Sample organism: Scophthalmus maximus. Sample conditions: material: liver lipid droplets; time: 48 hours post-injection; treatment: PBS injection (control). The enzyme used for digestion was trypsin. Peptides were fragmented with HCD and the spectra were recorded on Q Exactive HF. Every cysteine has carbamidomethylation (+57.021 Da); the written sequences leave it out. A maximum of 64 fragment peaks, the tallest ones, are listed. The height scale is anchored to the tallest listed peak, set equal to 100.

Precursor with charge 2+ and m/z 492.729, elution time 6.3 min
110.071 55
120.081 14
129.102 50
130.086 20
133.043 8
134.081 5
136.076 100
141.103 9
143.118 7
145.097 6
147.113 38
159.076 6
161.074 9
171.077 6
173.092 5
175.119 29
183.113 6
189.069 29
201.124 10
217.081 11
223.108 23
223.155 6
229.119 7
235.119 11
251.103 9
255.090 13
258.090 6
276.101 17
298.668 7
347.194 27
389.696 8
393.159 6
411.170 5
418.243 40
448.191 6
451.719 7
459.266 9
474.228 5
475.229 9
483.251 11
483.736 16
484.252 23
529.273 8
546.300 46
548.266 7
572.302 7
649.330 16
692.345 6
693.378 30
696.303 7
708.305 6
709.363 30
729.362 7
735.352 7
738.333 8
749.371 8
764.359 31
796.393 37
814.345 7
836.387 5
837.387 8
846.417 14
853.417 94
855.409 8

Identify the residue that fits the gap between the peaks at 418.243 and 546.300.
A residue mass of 128.059, that of glutamine (Q), matches the observed gap of 128.057.

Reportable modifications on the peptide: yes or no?
No, there is none to report.

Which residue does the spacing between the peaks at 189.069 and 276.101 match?
Gap of 87.032 observed, consistent with residue mass 87.032 for serine (S).

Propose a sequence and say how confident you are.
MGSYQGSVR 0.90

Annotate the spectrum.
y1 = 175.12, y4 = 418.24, y5 = 546.30, y6 = 709.36, y7 = 796.39, y8 = 853.42, b2 = 189.07, b3 = 276.10, y5-NH3 = 529.27, y7-H2O 2+ = 389.70, y8-NH3 = 836.39, b3-H2O = 258.09, a2 = 161.07, internal SY-CO = 223.11, internal SY = 251.10, imm. Y = 136.08

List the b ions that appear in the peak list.
b2 and b3.

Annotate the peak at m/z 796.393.
That peak, m/z 796.393, is y7: the last 7 residues (SYQGSVR), charge 1+.

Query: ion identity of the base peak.
The annotation at m/z 136.076 is imm. Y, which stands for the immonium ion of tyrosine.

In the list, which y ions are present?
y1, y4, y5, y6, y7 and y8.